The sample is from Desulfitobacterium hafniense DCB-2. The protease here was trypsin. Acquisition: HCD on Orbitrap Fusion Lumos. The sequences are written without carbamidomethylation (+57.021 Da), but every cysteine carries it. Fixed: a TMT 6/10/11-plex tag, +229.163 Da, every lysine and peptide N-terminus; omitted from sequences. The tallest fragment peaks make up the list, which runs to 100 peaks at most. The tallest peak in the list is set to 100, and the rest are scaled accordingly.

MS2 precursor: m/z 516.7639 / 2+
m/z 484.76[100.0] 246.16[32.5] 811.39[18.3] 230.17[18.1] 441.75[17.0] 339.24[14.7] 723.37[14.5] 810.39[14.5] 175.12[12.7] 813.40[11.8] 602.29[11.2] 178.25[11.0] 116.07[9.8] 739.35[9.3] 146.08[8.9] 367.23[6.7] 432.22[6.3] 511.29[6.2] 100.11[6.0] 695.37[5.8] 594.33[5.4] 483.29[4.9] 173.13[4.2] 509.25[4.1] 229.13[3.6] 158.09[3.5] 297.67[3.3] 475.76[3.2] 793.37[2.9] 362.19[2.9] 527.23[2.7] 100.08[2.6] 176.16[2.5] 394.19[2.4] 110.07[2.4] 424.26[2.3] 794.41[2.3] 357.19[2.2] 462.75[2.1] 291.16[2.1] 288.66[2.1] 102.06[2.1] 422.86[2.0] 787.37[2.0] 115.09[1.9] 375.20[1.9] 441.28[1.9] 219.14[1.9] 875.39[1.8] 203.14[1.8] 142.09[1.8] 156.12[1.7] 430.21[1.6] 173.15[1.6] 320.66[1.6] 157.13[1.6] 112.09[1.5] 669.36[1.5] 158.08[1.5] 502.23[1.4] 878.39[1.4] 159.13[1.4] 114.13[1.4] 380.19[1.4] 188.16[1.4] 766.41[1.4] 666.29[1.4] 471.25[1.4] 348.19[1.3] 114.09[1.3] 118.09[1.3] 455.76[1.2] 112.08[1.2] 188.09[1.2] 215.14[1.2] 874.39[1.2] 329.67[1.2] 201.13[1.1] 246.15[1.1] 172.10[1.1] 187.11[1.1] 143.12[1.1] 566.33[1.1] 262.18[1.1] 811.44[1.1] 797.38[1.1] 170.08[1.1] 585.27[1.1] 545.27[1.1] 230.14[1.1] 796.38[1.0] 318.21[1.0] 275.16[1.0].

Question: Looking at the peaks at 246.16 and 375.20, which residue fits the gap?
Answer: Gap 129.04: glutamate (E), residue mass 129.04.

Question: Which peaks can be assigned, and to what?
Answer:
* 102.06 = imm(E)
* 110.07 = imm(H)
* 112.09 = imm(R-NH3)
* 158.09 = y1-NH3
* 175.12 = y1
* 229.13 = y2-NH3
* 230.17 = tag ion
* 246.16 = y2
* 320.66 = b4-H2O^2
* 329.67 = b4^2
* 339.24 = a1
* 357.19 = y3-H2O
* 367.23 = b1
* 375.20 = y3
* 394.19 = b5^2
* 424.26 = b2
* 483.29 = a3
* 484.76 = p-CH4SO^2
* 511.29 = b3
* 545.27 = y5-CH4SO
* 594.33 = b4-CH4SO
* 602.29 = y6-CH4SO
* 666.29 = y6
* 723.37 = b5-CH4SO
* 787.37 = b5
* 794.41 = b6-CH4SO

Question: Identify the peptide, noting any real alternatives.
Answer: HGSM(+15.99)EAR - firm, 99%

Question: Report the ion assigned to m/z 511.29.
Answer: That peak, m/z 511.29, is b3: the first 3 residues (HGS), charge 1+.

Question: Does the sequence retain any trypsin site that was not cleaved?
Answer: The peptide contains none.